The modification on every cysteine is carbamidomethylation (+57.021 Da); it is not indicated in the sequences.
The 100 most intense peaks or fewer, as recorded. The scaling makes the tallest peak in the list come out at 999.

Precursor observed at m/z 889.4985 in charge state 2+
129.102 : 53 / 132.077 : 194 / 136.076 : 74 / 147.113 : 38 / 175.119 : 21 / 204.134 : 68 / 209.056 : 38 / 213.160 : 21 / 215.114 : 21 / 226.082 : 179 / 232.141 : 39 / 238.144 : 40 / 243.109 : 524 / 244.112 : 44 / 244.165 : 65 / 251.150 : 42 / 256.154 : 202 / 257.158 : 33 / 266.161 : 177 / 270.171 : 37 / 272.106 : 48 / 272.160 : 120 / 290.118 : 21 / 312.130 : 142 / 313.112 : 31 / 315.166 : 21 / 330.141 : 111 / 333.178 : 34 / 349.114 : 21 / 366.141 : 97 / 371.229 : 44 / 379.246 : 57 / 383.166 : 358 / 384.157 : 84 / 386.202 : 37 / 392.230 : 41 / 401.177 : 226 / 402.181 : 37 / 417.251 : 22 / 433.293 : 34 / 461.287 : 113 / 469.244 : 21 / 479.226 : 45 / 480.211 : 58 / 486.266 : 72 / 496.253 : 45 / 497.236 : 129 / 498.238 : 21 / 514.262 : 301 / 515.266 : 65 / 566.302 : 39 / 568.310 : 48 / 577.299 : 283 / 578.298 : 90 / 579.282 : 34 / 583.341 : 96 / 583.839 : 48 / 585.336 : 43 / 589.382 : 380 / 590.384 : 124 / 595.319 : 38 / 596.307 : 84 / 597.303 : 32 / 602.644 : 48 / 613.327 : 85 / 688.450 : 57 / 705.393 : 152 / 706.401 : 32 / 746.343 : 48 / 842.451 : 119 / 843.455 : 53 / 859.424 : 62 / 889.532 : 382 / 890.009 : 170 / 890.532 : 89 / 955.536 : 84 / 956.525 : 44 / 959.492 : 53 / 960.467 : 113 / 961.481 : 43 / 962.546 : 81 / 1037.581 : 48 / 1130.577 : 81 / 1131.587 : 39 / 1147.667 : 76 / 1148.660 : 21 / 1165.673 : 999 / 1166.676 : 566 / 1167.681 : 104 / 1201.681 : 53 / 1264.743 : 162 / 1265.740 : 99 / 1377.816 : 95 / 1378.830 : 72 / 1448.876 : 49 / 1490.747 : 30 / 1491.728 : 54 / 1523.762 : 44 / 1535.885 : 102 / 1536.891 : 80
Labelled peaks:
y1-H2O+ 129.102
y1+ 147.113
y2+ 204.134
internal LV 213.160
a2+ 215.114
b2-NH3+ 226.082
b2+ 243.109
b2+ isotope 244.112
internal LH 251.150
internal HK 266.161
internal SAL 272.160
b3-H2O+ 312.130
b3-NH3+ 313.112
y3-H2O+ 315.166
b3+ 330.141
y3+ 333.178
internal SALV 371.229
internal LHK 379.246
b4-H2O+ 383.166
b4+ 401.177
b4+ isotope 402.181
internal PILH 461.287
a5+ 486.266
b5-H2O+ 496.253
b5-NH3+ 497.236
b5-NH3+ isotope 498.238
b5+ 514.262
b5+ isotope 515.266
y5+ 577.299
y5+ isotope 578.298
y10++ 583.341
y10++ isotope 583.839
a6+ 585.336
internal PILHK 589.382
internal PILHK isotope 590.384
b6-H2O+ 595.319
b6-NH3+ 596.307
b6+ 613.327
y6+ 705.393
y6+ isotope 706.401
y7+ 842.451
y7+ isotope 843.455
y8+ 955.536
y10-H2O+ 1147.667
y10+ 1165.673
y10+ isotope 1166.676
y10+ 2nd isotope 1167.681
y11+ 1264.743
y11+ isotope 1265.740
y12+ 1377.816
y12+ isotope 1378.830
y14+ 1535.885
y14+ isotope 1536.891
ID: NQSALVPILHKPFEGK
Conf.: firm
Close rivals: -
Modifications: none
Calculated mass: 1776.9887 Da
Mass error: -3.5 ppm
Matched intensity: 70%
Bonds covered: 12 of 15
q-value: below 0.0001
Protein match: DUF4139 domain-containing protein (MXAN_0657, Q1DEJ8)
Residues: 375-390
Taxon: Myxococcus xanthus
Neutral mass: 1776.982 Da
Stretches of unproven order: N1-Q2, P7-I8, P12-F13

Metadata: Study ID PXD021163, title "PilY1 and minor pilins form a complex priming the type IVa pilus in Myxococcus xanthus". The material is from Myxococcus xanthus DK 1622. Recorded for this sample: strain: DK1622 derivative. Digestion enzyme: trypsin. Mass spectrometer used: Q Exactive.